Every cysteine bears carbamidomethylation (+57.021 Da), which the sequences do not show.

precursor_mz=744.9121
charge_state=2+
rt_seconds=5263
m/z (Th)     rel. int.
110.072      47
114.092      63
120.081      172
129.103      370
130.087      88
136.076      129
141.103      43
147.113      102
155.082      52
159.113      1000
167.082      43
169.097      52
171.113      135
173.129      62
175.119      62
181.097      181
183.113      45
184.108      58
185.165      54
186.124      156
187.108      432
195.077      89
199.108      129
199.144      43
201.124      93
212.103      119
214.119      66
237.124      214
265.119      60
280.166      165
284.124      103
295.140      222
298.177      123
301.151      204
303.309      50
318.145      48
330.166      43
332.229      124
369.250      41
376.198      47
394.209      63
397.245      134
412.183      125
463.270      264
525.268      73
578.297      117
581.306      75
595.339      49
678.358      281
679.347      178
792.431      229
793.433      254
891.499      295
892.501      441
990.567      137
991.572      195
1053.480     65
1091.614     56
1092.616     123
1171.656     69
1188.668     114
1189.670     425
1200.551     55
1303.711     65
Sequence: SVNPTVVLTDMGKK (prob. 99%)
Modifications: none
Elemental formula: C64H113N17O21S
Mass error: +5.3 ppm
Backbone bonds with an ion: 11 of 13
From protein: Carbonyl reductase [NADPH] 2 (Cbr2, P08074)
Residues: 176-189
Peak identities: 129.10 (y1-H2O+); 130.09 (y1-NH3+); 147.11 (y1+); 159.11 (a2+); 169.10 (b2-H2O+); 171.11 (int. PT-CO); 173.13 (int. TV-CO); 181.10 (int. PT-H2O); 183.11 (int. TV-H2O); 184.11 (int. NP-CO); 186.12 (int. GK); 187.11 (b2+); 199.11 (int. PT); 199.14 (int. VV); 201.12 (int. TV); 212.10 (int. NP); 214.12 (int. VN); 280.17 (int. PTV-H2O); 284.12 (b3-NH3+); 298.18 (int. PTV); 301.15 (b3+); 330.17 (int. LTD); 332.23 (y3+); 397.25 (int. PTVV); 463.27 (y4+); 578.30 (y5+); 679.35 (y6+); 792.43 (y7+); 891.50 (y8+); 990.57 (y9+); 1091.61 (y10+); 1188.67 (y11+)

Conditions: Organism of origin: Mus musculus. Experimental condition: strain: C57BL/6J; material: isolated lung alveolar type 2 cells; genotype: wild type (WT/CreERT). Proteins were digested with trypsin. The instrument was Q Exactive HF, and the fragmentation method was HCD.